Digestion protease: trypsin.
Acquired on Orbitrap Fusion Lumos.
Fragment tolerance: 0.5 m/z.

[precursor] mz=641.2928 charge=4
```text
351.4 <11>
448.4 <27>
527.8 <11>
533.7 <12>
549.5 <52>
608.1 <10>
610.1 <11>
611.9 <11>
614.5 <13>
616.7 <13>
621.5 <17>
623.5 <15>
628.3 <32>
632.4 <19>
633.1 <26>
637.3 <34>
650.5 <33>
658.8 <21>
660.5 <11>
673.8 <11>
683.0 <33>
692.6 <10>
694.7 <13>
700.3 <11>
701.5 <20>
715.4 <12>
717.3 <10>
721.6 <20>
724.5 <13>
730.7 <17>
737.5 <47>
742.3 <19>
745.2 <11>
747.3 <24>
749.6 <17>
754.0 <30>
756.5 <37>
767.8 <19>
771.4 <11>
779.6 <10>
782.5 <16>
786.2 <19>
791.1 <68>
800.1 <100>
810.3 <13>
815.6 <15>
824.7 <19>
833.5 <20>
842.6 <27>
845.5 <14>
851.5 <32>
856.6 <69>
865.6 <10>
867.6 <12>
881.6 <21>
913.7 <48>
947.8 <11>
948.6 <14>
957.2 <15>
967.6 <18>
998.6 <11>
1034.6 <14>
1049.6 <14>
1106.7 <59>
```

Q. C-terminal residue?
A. R = arginine.

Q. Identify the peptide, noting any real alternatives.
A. GM[Oxidation]SADRERDENSFSLNSTTSSVR (99%)

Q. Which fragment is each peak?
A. 448.4 y_4, 549.5 y_5 +T, 650.5 y_6 +T, 737.5 y_7 +S, 851.5 y_8 +N, 683.0 b_12++, 756.5 b_13++ +F, 800.1 b_14++ +S, 856.6 b_15++ +L, 913.7 b_16++ +N, 957.2 b_17++ +S, 632.4 y_6-H2O, 833.5 y_8-H2O

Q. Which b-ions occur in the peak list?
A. b12, b13, b14, b15, b16 and b17.